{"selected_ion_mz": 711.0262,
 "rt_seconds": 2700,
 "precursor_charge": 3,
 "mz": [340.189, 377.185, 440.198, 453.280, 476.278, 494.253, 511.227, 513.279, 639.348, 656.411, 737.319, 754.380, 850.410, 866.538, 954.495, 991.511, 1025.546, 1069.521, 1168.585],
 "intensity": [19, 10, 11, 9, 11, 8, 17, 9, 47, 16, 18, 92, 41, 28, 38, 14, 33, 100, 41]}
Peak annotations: 340.19 PEI internal; 476.28 y4; 511.23 b4; 639.35 y5; 737.32 b6; 754.38 y6; 850.41 b7; 954.50 y8; 1069.52 y9; 1168.59 y10
Peptide matches: {"FYEAPEILVDSIDYTSLR": "confident, 99%"}
Modified residues: none; Molecular formula: C98H147N21O32; Share of listed intensity explained: 75%; Residues the ladder does not order: F1-A4, P5-E6, S11-I12, T15-R18

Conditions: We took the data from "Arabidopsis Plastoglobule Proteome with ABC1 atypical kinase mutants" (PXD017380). Organism: Arabidopsis thaliana. The study asks how loss of ABC1 atypical kinases changes the protein composition of chloroplast plastoglobules and thylakoids in Arabidopsis. Wild type and null mutants abc1k1, abc1k3 and abc1k6 were grown on soil, and plastoglobule and thylakoid proteins were separated on two gels (biological replicates). Each lane was cut into gel slices and analysed by label-free LC-MS/MS. Sample conditions: strain: Col-0; time: 2.5 weeks growth; medium: soil, 16 hour photoperiod. Digestion enzyme: trypsin. Recorded on Q Exactive.